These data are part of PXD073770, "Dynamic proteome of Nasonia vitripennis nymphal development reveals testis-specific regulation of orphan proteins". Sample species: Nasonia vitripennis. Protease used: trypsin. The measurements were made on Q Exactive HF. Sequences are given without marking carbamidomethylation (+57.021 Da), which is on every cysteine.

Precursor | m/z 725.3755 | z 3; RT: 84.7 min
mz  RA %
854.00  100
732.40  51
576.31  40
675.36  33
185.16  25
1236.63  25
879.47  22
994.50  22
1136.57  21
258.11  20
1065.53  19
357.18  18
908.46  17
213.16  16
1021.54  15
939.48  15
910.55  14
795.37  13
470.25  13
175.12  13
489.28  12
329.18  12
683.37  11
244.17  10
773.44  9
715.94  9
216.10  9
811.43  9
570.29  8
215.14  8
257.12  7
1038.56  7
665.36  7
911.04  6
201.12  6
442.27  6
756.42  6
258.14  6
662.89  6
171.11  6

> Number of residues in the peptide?
20 residues in total.

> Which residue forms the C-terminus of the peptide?
The residue is arginine (R).

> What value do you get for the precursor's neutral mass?
The m/z less the proton mass (1.00728), all multiplied by 3, is 2173.105 Da.

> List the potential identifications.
{"ELAQQIQQVAADFGVSSQVR": 0.99}

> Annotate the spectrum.
171.11 [internal-VA]; 175.12 [y1]; 215.14 [a2]; 216.10 [internal-SQ]; 257.12 [internal-QQ]; 258.11 [internal-AAD]; 357.18 [internal-VAAD]; 489.28 [y4]; 570.29 [b5]; 576.31 [y5]; 665.36 [b6-18]; 683.37 [b6]; 732.40 [y7]; 811.43 [b7]; 879.47 [y8]; 939.48 [b8]; 994.50 [y9]; 1038.56 [b9]; 1065.53 [y10]; 1136.57 [y11]
Likely also present: IVSQLLTLMDGMK (2+), giving 213.16 [b2]; 795.37 [y7]; 908.46 [y8]; 1021.54 [y9]; 1236.63 [y11]